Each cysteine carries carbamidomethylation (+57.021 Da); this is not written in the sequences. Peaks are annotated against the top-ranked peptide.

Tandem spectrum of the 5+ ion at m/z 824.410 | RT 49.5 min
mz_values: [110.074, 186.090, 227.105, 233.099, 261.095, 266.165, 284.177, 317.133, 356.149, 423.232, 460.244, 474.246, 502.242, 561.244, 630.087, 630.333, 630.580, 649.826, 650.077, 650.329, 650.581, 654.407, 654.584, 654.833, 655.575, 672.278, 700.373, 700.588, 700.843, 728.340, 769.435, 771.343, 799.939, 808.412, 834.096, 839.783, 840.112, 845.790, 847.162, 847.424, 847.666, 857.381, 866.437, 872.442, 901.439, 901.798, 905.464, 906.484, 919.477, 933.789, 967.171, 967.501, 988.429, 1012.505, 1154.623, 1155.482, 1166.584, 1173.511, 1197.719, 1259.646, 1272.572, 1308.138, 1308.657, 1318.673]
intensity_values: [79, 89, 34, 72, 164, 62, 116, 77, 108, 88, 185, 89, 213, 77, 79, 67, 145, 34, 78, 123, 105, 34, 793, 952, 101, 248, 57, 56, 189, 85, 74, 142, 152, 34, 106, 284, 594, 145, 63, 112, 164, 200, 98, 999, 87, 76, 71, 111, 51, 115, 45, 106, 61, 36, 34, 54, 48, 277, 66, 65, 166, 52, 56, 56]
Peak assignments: 284.18 (y2+ +HK), 769.44 (y7+), 906.48 (y8+ +H), 650.33 (y11-H2O++), 1259.65 (y23-NH3++), 1308.66 (y24-H2O++), 110.07 (immonium H)
Assignment: [+42.0106]-LRMELGAPEEMGQVPPLDSRPSSPALYFTHDASLVHK
Confidence in the match: uncertain
Could also be: IVVGSSVAPGNTAPSPSSPTSPTSDATTSLEM[+15.9949]NNPHAIPRR as its M+1 isotope [outside chance]
The fragments do not clearly separate these candidates.
Observed mass: 4117.014 Da

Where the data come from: Sample organism: Homo sapiens. Protease used: trypsin. These are HCD spectra.